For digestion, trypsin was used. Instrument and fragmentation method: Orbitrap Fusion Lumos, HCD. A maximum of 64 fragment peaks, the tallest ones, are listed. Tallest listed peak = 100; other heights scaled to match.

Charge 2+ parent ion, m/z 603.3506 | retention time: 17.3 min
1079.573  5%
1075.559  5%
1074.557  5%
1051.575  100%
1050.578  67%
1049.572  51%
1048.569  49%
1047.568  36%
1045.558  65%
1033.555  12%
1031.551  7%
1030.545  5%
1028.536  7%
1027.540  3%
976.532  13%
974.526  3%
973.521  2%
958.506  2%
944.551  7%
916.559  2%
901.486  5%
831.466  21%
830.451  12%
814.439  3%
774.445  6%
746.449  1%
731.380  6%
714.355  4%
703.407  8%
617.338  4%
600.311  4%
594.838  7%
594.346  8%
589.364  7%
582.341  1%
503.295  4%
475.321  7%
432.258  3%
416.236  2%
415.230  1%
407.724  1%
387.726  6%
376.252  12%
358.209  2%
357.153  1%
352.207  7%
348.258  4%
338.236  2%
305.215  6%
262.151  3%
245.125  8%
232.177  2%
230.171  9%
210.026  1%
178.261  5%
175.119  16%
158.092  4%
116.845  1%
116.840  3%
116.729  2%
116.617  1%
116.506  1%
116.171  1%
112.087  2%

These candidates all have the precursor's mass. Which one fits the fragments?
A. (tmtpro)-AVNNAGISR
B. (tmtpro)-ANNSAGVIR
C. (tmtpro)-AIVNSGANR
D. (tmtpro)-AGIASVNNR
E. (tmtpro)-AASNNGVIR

A
b and y ions matched in the spectrum: 14 for A, 3 for B, 3 for C, 3 for D and 3 for E.

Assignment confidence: very strong, 99%
Peak labels: immonium R-NH3 at 112.09, y_1-NH3 at 158.09, y_1 at 175.12, y_2-NH3 at 245.13, y_2 at 262.15, tag ion at 305.22, a_1 at 348.26, int. NNAG at 357.15, y_3-NH3 at 358.21, b_1 at 376.25, y_4-NH3 at 415.23, y_4 at 432.26, b_2 at 475.32, y_5 at 503.30, b_3 at 589.36, p-H2O^2 at 594.35, p-NH3^2 at 594.84, y_6-NH3 at 600.31, y_6 at 617.34, b_4 at 703.41, y_7-NH3 at 714.36, y_7 at 731.38, a_5 at 746.45, b_5 at 774.45, b_6-NH3 at 814.44, y_8 at 830.45, b_6 at 831.47, a_7 at 916.56, b_7 at 944.55